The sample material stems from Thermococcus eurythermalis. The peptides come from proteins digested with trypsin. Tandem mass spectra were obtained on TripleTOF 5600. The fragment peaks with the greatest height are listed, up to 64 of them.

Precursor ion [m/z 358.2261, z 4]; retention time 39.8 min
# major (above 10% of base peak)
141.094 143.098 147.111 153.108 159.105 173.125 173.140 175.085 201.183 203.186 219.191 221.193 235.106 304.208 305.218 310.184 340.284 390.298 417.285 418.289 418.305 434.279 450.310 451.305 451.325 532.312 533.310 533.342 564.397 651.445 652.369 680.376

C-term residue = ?
That is lysine (K).

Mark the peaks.
305.218 [tag ion], 390.298 [a1], 418.305 [b1], 434.279 [y1-NH3], 451.325 [y1], 533.310 [b2], 564.397 [y2], 651.445 [y3], 680.376 [b3]

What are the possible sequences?
(+304.21)-LDFVSLK(+304.21)
Match confidence: 99%